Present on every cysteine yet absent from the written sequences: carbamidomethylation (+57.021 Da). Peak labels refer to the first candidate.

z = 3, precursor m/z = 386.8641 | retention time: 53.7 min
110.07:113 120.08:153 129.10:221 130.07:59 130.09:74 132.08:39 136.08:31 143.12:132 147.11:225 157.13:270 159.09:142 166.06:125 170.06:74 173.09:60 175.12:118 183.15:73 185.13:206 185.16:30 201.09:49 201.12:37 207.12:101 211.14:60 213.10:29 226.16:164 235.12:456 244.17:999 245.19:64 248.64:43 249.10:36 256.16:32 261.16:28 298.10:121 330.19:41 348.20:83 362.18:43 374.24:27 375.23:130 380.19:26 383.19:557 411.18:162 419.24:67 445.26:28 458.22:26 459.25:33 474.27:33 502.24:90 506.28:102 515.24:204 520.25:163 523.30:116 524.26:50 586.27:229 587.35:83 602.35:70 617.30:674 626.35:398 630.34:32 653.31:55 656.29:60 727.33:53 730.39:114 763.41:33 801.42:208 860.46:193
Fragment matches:
175.12  y1 +R
375.23  y3 +IS
506.28  y4 +M
298.10  b2 +CH
411.18  b3 +L
524.26  b4 +I
653.31  b5 +E
617.30  y5-H2O
730.39  y6-H2O
110.07  H immonium
Proposed sequence: CHLIEMISR
Probability: 0.99
PTMs: only the fixed ones | Monoisotopic mass: 1157.5685 Da | Explained intensity: 19% | Measured neutral mass: 1157.570 Da

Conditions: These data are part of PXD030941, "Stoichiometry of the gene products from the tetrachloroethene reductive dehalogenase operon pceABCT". Sonication lysis, ultracentrifugation into soluble and membrane fractions, RapiGest, reduction/alkylation, Trypsin/LysC digestion, C18 stage tip; nanoLC C18 150 min gradient on Orbitrap Exploris 480, DDA top10 HCD. Protein cleavage by trypsin. Which instrument? Orbitrap Exploris 480.